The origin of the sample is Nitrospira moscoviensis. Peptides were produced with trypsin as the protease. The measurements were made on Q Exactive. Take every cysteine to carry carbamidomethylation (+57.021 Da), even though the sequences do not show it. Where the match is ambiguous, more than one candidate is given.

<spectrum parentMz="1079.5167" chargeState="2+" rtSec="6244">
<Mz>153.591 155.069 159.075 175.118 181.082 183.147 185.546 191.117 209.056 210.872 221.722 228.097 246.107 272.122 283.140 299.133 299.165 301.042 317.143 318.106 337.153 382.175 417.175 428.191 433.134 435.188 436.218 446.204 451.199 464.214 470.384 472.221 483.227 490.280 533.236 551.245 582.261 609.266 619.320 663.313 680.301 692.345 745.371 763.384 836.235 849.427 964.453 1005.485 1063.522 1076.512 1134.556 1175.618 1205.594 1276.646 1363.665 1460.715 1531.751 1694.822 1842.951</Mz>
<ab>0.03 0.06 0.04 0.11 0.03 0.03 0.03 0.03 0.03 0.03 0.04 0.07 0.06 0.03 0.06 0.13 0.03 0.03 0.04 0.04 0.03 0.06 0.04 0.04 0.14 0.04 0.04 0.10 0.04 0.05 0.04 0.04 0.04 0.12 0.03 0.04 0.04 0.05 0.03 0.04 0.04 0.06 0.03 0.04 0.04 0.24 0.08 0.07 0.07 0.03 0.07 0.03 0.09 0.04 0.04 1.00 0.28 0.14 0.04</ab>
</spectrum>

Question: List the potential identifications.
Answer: TGSAFYAPSAAAVDMVEAIMR
Estimated confidence: secure

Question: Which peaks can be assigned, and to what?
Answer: y1 (175.118) | y4 (490.280) | y5 (619.320) | y7 (849.427) | y8 (964.453) | y9 (1063.522) | y10 (1134.556) | y11 (1205.594) | y13 (1363.665) | y14 (1460.715) | y15 (1531.751) | y16 (1694.822) | b2 (159.075) | b3 (246.107) | b4 (317.143) | b5 (464.214) | b3-H2O (228.097) | b4-H2O (299.133) | b5-H2O (446.204) | b6-H2O (609.266) | b7-H2O (680.301) | a5 (436.218) | int. AFY (382.175) | int. AVDM (417.175)